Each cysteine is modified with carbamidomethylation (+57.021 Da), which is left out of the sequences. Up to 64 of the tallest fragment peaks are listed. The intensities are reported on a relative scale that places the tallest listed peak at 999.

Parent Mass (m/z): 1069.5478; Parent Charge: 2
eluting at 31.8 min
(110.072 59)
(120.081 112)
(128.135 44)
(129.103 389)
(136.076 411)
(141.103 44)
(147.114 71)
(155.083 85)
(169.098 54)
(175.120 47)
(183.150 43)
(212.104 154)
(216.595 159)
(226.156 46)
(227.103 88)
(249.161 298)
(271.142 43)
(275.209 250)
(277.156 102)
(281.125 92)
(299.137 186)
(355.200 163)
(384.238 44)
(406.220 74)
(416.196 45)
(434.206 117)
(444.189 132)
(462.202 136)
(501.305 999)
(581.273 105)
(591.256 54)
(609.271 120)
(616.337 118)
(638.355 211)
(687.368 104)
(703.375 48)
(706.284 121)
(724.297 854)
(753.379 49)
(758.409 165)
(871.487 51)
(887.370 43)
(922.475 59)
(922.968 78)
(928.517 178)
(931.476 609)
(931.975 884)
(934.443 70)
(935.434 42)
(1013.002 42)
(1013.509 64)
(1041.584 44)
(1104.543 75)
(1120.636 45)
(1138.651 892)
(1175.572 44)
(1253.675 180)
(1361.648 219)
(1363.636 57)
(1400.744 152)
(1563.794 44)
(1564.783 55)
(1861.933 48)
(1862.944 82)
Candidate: LYPGGSYFDPLGLAADPEKK
Confidence in the match: 99%
Next best: none in contention
PTMs: none
Theoretical neutral mass: 2137.0732 Da
Explained intensity: 71%
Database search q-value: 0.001
From protein: Chlorophyll a-b binding protein, chloroplastic (LHCB4.1_1, A0A3L6DZI4)
Precursor neutral mass: 2137.081 Da
Order not fixed by the main ion series: P3-S6, P17-E18
Peak labels: y4 (501.31), y11 (1138.65), y18^2+ iso1 (931.98), y18^2+ (931.48), Y immonium (136.08), y1-H2O (129.10), a2 (249.16), y2 (275.21), int. PGGS (299.14), y12 (1253.68), y9 (928.52), y7 (758.41), int. PEK (355.20), int. PGG (212.10), y13 (1400.74), int. PGGSY (462.20), int. PGGSYF (609.27), y5 (616.34), F immonium (120.08), y6 (687.37), b2 (277.16), int. PE (227.10), int. PG (155.08), y18 iso1 (1862.94), y18-NH3^2+ (922.97), y1 (147.11), y19^2+ iso1 (1013.51), y18-H2O^2+ (922.48), y14 iso1 (1564.78), y8 (871.49), y18 (1861.93), y11-H2O (1120.64), y14 (1563.79), y10 (1041.58), y19^2+ (1013.00)

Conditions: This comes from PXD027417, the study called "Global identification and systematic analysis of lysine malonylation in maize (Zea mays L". Sample from Zea mays. Qualitative survey of lysine malonylation in maize young leaves. Leaf protein pooled from three plants was digested, fractionated and enriched with an anti-malonyllysine antibody, then analysed by LC-MS/MS to map malonylation sites; there is no comparison between conditions. Conditions of this sample: strain: Qingnong-11; material: young leaves; time: four-leaf stage; setting: greenhouse, 25 °C; extract: anti-malonyllysine antibody enrichment of tryptic peptides. Digestion: trypsin. Run on Q Exactive Plus, fragmented with HCD.